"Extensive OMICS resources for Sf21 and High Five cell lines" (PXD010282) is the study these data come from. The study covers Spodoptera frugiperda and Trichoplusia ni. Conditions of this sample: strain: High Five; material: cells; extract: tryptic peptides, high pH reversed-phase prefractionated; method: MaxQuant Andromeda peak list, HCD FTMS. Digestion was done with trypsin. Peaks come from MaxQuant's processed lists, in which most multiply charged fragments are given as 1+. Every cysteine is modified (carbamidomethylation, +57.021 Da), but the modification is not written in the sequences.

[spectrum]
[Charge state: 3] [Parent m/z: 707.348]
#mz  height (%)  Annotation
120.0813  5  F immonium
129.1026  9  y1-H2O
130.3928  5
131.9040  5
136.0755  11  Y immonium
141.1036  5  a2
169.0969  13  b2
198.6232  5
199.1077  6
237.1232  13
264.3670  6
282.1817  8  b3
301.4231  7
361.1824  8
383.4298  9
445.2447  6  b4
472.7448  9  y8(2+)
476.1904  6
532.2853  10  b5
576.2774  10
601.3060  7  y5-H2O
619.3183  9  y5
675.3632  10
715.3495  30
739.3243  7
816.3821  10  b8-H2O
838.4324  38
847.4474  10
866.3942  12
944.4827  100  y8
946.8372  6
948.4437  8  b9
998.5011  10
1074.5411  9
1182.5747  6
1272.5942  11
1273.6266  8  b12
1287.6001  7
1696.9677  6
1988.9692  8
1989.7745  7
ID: PALYSTNSNVEPDISTFHK
Match confidence: probable
Mods: none | Formula: C94H142N24O32 | Calculated mass: 2119.0222 Da | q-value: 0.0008 | Organism: Trichoplusia ni | Observed mass: 2119.022 Da | Order taken from the database: P1-A2, T6-N9, V10-E11, D13-I14, S15-K19